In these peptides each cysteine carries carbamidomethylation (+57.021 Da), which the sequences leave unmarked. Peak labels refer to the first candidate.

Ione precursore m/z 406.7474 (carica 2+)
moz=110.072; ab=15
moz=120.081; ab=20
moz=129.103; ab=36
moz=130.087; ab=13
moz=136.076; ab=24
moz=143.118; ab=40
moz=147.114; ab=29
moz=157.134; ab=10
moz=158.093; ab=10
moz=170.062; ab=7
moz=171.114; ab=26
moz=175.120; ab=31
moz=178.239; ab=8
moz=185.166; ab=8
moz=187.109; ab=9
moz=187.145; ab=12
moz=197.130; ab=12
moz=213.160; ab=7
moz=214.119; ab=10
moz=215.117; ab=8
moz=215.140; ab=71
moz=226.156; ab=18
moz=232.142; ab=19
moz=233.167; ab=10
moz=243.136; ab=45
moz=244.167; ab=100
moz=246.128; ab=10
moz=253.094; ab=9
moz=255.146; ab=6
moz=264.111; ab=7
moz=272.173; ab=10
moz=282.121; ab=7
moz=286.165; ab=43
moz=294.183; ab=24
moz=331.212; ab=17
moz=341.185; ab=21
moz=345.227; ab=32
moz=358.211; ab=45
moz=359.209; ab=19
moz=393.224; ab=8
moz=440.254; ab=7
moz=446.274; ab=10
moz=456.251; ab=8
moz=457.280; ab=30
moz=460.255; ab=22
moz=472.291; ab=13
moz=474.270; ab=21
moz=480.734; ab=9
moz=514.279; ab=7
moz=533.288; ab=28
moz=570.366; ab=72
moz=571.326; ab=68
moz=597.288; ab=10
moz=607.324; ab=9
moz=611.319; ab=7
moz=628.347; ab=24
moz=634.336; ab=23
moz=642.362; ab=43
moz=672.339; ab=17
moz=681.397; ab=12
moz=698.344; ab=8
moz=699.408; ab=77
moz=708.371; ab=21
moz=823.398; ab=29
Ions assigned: 147.114 -> y1, 244.167 -> y2, 358.211 -> y3, 457.280 -> y4, 570.366 -> y5, 699.408 -> y6, 243.136 -> b2, 129.103 -> y1-H2O, 130.087 -> y1-NH3, 226.156 -> y2-H2O, 341.185 -> y3-NH3, 440.254 -> y4-NH3, 681.397 -> y6-H2O, 215.140 -> a2, 456.251 -> internal-EIVN
Ranked matches:
1. IEIVNPK [0.99]
Mods: none; Elemental formula: C37H65N9O11; Protein match: Peptidase S9 prolyl oligopeptidase catalytic domain-containing protein (dpf-4, Q19086); Neutral mass: 811.480 Da; Order not fixed by the main ion series: none

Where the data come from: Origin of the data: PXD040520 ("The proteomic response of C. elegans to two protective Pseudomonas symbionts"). The analysed material came from Caenorhabditis elegans. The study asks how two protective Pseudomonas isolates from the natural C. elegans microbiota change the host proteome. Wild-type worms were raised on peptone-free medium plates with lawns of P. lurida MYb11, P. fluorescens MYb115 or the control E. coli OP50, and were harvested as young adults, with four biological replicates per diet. About 1,500 worms per replicate were lysed with SDS/guanidinium buffer, sonicated with glass beads, reduced, alkylated and digested by SP3. Label-free DDA HCD nanoLC-MS/MS used a 2 h gradient on a 50 cm C18 column with an Orbitrap Fusion Lumos. Sample conditions: material: whole body; genotype: wild type; treatment: Pseudomonas lurida MYb11; time: 12 h post L4 (young adult); medium: peptone-free medium plates. Proteolytic enzyme: trypsin. MS/MS on Orbitrap Fusion Lumos, fragmentation by HCD.